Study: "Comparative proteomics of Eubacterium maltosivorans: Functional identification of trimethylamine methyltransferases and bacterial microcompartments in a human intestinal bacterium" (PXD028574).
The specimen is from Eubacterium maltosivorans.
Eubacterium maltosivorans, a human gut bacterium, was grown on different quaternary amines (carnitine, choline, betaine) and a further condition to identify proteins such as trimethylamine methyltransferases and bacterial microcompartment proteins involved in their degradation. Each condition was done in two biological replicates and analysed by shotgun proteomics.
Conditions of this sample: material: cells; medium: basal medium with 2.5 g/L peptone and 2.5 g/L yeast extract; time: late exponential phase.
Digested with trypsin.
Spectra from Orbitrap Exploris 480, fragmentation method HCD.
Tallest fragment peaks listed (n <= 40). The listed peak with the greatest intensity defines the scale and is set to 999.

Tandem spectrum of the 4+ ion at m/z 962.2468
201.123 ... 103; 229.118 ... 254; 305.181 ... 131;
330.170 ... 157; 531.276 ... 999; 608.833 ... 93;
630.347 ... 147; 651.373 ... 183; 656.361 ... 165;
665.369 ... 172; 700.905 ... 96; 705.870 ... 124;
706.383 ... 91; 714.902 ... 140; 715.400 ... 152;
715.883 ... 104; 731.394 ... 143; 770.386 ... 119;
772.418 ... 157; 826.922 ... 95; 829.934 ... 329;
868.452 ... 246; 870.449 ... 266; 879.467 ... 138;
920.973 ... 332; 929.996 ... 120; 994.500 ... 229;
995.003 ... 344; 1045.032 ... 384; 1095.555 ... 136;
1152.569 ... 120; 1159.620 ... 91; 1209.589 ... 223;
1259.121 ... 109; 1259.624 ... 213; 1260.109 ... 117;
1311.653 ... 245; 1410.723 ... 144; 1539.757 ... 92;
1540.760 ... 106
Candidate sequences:
#1 LDTPKDKFTIGIVDDVTFTSLEVTDNIHTVPEGTK 0.99
PTMs: none | Error: -1.1 ppm | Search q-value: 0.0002 | Protein match: Pyruvate:ferredoxin oxidoreductase (nifJ, A0A4P9C5U9) | Residues: 383-417 | Taxon: Eubacterium maltosivorans | Observed mass: 3844.958 Da | Residues whose order the peaks leave open: L1-D2, P4-I10, T24-I27, P31-E32, G33-K35
Identified fragments:
m/z 531.276: y5
m/z 1045.032: y19(2+)
m/z 995.003: b18-NH3(2+)
m/z 920.973: y17(2+)
m/z 829.934: b15(2+)
m/z 870.449: y16(2+)
m/z 229.118: b2
m/z 868.452: y8
m/z 1311.653: y12
m/z 994.500: y18(2+)
m/z 1209.589: y22(2+)
m/z 1259.624: y23(2+) isotope
m/z 665.369: b12(2+)
m/z 656.361: b12-H2O(2+)
m/z 330.170: b3
m/z 772.418: b14(2+)
m/z 715.400: b13(2+) isotope
m/z 630.347: y6
m/z 1410.723: y13
m/z 731.394: y7
m/z 714.902: b13(2+)
m/z 879.467: b16(2+)
m/z 305.181: y3
m/z 705.870: y13(2+)
m/z 929.996: b17(2+)
m/z 770.386: y14(2+)
m/z 1259.121: y23(2+)
m/z 1540.760: y14 isotope
m/z 201.123: a2
m/z 826.922: y15(2+)
m/z 608.833: b11(2+)
m/z 1539.757: y14
m/z 1159.620: b10
m/z 706.383: b13-NH3(2+)